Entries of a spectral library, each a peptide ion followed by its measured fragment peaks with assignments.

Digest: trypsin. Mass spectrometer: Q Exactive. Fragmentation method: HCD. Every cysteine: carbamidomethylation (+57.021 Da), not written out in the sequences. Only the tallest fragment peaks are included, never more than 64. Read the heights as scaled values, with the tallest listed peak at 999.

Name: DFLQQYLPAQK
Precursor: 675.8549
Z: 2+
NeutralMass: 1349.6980
moz: [101.071,102.055,104.053,110.071,120.081,129.065,129.102,130.086,131.118,136.075,141.102,143.118,147.113,157.133,159.091,169.096,173.128,175.118,183.149,185.092,185.164,186.123,187.107,197.128,199.180,201.122,207.112,211.143,212.102,213.086,215.102,215.138,217.081,226.118,229.118,233.165,235.106,239.113,240.097,242.149,244.164,251.101,257.123,257.159,258.144,261.159,263.102,275.170,297.155,320.124,326.170,339.202,376.185,403.161,443.259,479.259,511.249,556.341,719.400,830.439,847.458,892.431,893.414,958.485]
int: [231,87,100,428,834,157,472,210,109,795,153,100,287,89,150,159,130,219,399,84,87,94,115,97,109,183,101,121,78,117,63,129,73,92,70,128,785,98,101,221,70,160,66,112,234,133,681,139,245,74,94,65,160,95,999,81,69,120,97,94,78,132,85,65]
label: ["Q immonium",null,null,null,"F immonium",null,"y1-H2O","y1-NH3",null,"Y immonium","internal PA-CO",null,"y1",null,null,"internal PA",null,null,"internal LP-CO",null,null,null,null,null,null,null,null,"internal LP",null,null,null,null,null,null,null,"internal FL-CO","a2",null,null,"internal LQ",null,null,"internal QQ","y2-H2O","y2-NH3","internal FL","b2","y2","internal PAQ",null,null,null,"b3",null,"y4",null,null,"y5","y6","y7-NH3","y7",null,null,"y8-NH3"]
Estimated probability: 99%

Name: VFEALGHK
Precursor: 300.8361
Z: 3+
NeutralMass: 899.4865
moz: [102.055,103.054,107.049,110.071,116.070,120.080,123.116,129.102,130.086,136.075,142.122,144.080,146.059,147.112,155.081,156.076,157.133,158.091,167.092,173.091,175.118,178.060,186.090,187.143,188.069,190.097,191.081,195.087,199.179,206.080,213.097,215.138,219.148,222.990,233.091,241.000,247.143,249.122,251.101,257.159,262.138,266.159,274.186,277.117,284.170,305.158,306.155,308.169,318.675,322.185,341.191,348.153,351.212,375.222,379.206,387.269,397.218,454.274,485.247,488.314,508.243,525.311,636.342,654.351]
int: [41,47,29,193,19,999,19,99,82,130,30,18,23,139,43,47,28,35,78,26,203,47,64,57,22,30,21,166,102,23,46,29,94,22,28,46,32,189,166,23,79,49,20,77,56,24,43,26,34,220,101,18,40,67,33,82,19,44,17,172,18,104,21,39]
label: ["E immonium",null,null,"H immonium",null,"F immonium",null,"y1-H2O","y1-NH3",null,null,null,null,"y1",null,null,null,null,null,null,null,null,null,null,null,null,null,null,null,null,null,null,"a2",null,null,null,"b2",null,null,null,null,"y2-H2O",null,null,"y2",null,null,"internal LGH","y6-H2O²⁺",null,"y3","internal FEA",null,null,"internal ALGH",null,null,"y4",null,null,null,"y5","y6-H2O","y6"]
Estimated probability: 99%